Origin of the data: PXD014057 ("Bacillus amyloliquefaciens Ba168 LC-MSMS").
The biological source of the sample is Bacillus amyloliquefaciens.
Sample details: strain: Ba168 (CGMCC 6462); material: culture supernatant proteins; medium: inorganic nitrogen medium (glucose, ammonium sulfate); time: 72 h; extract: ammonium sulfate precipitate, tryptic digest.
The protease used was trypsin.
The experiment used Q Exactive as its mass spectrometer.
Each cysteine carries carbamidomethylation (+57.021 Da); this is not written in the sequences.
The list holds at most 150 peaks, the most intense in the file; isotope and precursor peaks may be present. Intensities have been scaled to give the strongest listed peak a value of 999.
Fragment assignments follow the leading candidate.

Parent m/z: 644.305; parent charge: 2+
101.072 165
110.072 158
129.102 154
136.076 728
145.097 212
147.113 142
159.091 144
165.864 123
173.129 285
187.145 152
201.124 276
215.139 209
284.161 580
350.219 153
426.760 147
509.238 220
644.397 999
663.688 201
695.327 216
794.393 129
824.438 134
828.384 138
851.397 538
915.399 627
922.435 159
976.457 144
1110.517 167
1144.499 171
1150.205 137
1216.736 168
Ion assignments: 136.076 -> Imm-Y, 915.399 -> y(7), 284.161 -> b(3)-H2O, 173.129 -> a(2), 201.124 -> b(2), 509.238 -> y(4), 695.327 -> y(5), 1110.517 -> y(10)-CH4SO, 922.435 -> y(8)-CH4SO, 129.102 -> y(1)-H2O, 159.091 -> Imm-W, 976.457 -> b(9)-H2O, 147.113 -> y(1)
First choice: LSTAGYWNTM[+15.9949]K
P(correct): 99%
Formula: C57H86N14O18S
Cleavages seen: 5 of 10
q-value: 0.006
Residues whose order the peaks leave open: L1-S2, T3-A4, G5-Y6, N8-M10